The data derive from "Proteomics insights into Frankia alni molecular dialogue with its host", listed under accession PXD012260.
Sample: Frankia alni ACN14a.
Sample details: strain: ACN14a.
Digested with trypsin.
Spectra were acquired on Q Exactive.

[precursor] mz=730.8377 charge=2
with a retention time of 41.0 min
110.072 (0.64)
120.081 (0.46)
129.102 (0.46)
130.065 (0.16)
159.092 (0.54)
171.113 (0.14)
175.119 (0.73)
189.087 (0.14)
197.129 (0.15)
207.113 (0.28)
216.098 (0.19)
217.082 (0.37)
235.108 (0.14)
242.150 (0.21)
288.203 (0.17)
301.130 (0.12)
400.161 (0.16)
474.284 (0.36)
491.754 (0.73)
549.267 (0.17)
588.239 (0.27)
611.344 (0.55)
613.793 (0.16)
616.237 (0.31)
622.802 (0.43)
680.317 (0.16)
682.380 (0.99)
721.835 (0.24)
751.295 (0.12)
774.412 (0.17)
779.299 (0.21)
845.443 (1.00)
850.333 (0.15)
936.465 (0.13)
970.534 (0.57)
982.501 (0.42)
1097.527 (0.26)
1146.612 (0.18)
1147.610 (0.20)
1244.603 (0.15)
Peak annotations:
y(1) +R	175.119
y(2) +L	288.203
y(3) +W	474.284
y(4) +H	611.344
y(5) +A	682.380
y(6) +Y	845.443
y(7) +H	982.501
y(7)++	491.754
y(8) +D	1097.527
y(8)++	549.267
y(9) +F	1244.603
y(9)++	622.802
y(10)++ +D	680.317
b(2) +TD	217.082
b(5) +FDH	616.237
b(6) +Y	779.299
b(7) +A	850.333
y(9)-H2O++	613.793
a(2)	189.087
a(5)	588.239
precursor-H2O++	721.835
int(YA-CO)	207.113
int(YA)	235.108
int(HY)	301.130
int(FDH)	400.161
imm. H	110.072
imm. F	120.081
imm. W	159.092
Peptide: TDFDHYAHWLR
Confidence: high, 99%
Modified residues: none
Molecular formula: C68H89N19O18
Calculated monoisotopic mass: 1459.6633 Da
Precursor error: -1.7 ppm
Explained intensity: 79%
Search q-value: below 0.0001
Taxon: Frankia alni
Precursor neutral mass: 1459.661 Da
Residues the ladder does not order: none